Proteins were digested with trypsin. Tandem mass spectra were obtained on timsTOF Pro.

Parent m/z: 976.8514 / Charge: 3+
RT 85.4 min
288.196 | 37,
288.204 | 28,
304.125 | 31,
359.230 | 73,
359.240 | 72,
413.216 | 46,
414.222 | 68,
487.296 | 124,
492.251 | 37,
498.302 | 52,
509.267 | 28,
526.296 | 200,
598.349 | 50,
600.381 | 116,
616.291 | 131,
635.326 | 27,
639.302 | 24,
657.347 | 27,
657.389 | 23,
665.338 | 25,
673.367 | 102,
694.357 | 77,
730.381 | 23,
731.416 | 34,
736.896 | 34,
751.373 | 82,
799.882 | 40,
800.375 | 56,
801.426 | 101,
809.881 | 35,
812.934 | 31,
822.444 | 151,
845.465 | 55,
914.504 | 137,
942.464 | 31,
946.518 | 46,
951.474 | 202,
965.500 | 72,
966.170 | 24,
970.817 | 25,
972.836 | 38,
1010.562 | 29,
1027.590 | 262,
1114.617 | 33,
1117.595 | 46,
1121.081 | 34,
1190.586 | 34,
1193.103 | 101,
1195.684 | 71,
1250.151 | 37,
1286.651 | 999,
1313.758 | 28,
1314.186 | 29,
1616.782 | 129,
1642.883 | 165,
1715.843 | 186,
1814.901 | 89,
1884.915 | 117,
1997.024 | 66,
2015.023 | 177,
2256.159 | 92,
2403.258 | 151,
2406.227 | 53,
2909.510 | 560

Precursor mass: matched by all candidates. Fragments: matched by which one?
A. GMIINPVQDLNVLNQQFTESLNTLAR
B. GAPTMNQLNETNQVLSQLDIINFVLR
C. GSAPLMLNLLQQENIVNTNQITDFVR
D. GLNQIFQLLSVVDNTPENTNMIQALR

The answer is D, GLNQIFQLLSVVDNTPENTNMIQALR.

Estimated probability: 99%
Explained peaks: y2 288.20; y3 359.24; b4 413.22; y4 487.30; a5 498.30; b5-NH3 509.27; b5 526.30; y5 600.38; y11-NH3++ 635.33; b6 673.37; y12++ 694.36; y6 731.42; y13++ 751.37; y14-H2O++ 799.88; y14-NH3++ 800.38; b7 801.43; y7 845.47; b8 914.50; y17-H2O++ 942.46; y8 946.52; y17++ 951.47; b9-NH3 1010.56; b9 1027.59; b10 1114.62; y21-H2O++ 1193.10; b11-H2O 1195.68; y22-NH3++ 1250.15; y11 1286.65; y23-NH3++ 1314.19; y14 1616.78; b15 1642.88; y15 1715.84; y16 1814.90; y17-NH3 1884.92; y18-H2O 1997.02; y18 2015.02; y20 2256.16; y21 2403.26